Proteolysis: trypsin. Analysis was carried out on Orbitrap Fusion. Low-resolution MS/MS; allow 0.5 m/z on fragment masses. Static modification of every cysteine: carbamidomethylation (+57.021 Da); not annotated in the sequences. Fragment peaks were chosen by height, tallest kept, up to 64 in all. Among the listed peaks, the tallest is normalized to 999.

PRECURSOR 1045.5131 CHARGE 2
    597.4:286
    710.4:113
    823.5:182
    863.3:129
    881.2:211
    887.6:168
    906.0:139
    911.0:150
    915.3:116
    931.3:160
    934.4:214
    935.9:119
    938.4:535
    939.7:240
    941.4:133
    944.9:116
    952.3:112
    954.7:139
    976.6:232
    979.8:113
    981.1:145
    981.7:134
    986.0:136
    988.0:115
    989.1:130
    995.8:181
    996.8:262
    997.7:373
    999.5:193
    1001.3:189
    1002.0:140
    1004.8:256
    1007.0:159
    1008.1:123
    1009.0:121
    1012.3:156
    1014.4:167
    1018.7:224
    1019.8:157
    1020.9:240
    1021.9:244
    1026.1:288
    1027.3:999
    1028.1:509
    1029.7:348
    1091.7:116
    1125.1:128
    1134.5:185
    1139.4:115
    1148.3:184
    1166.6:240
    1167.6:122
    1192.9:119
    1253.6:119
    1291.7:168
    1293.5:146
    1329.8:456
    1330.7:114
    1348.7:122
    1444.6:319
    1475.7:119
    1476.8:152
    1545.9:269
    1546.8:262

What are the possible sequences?
1. ETVSQTDYEVDLITTFTK	0.99

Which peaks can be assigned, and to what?
y5 = 597.4 | y6 = 710.4 | y7 = 823.5 | y15^2 = 881.2 | y8 = 938.4 | y17^2 = 981.1 | b10-H2O = 1134.5 | y10 = 1166.6 | y10 iso1 = 1167.6 | y11 = 1329.8 | y11 iso1 = 1330.7 | y12 = 1444.6 | b13-H2O = 1475.7 | b13-NH3 = 1476.8 | y13 = 1545.9 | y13 iso1 = 1546.8

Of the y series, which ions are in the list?
y5, y6, y7, y8, y10, y11, y12, y13, y15 and y17.

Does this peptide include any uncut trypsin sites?
None were missed.